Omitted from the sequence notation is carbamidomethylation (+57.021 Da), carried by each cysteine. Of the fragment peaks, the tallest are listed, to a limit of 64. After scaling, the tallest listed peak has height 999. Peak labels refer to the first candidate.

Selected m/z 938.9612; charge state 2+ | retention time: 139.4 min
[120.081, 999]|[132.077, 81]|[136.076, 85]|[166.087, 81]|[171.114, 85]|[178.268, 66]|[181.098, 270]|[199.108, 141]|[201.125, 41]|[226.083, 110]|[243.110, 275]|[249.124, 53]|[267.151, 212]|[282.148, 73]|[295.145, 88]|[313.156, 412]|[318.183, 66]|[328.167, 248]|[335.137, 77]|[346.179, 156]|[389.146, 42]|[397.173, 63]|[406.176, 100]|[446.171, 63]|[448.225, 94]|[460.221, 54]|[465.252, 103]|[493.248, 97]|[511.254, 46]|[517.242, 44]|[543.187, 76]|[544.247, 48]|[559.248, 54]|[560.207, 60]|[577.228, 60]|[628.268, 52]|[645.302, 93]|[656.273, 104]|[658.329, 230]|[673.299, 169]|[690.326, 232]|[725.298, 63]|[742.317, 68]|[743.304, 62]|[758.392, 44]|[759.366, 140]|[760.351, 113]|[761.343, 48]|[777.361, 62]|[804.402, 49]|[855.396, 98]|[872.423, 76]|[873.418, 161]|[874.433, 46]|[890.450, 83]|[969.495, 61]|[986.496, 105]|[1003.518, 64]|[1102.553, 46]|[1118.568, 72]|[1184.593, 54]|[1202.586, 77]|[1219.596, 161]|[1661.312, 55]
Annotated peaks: 166.087 y1, 313.156 y2, 460.221 y3, 658.329 y5, 759.366 y6, 243.110 b2, 406.176 b3, 577.228 b5, 690.326 b6, 777.361 b7, 890.450 b8, 1003.518 b9, 1118.568 b10, 1219.596 b11, 295.145 y2-H2O, 226.083 b2-NH3, 389.146 b3-NH3, 446.171 b4-NH3, 560.207 b5-NH3, 673.299 b6-NH3, 872.423 b8-H2O, 873.418 b8-NH3, 986.496 b9-NH3, 1202.586 b11-NH3, 171.114 internal-TP-CO, 181.098 internal-TP-H2O, 199.108 internal-TP, 201.125 internal-LS, 249.124 internal-TF, 328.167 internal-PTF-H2O, 335.137 internal-YGN, 346.179 internal-PTF, 448.225 internal-YGNL, 493.248 internal-PTFF, 120.081 F immonium, 136.076 Y immonium
Leading candidate: NQYGNLSLLDTPTFFF (high, 99%)
Precursor mass error: +1.9 ppm
Explained intensity: 73%
Cleavages seen: 12 of 15
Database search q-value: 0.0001
From protein: Pyruvate carboxylase (pycA, A0A0H3JRU9)
Position in protein: 993-1008
Species: Staphylococcus aureus
Precursor neutral mass: 1875.908 Da
Termini: one end was not made by the enzyme

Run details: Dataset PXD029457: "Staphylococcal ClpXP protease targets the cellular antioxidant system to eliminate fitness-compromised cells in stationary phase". The sample analysed here came from Staphylococcus aureus. The protease here was trypsin. The instrument used was Orbitrap Fusion Lumos.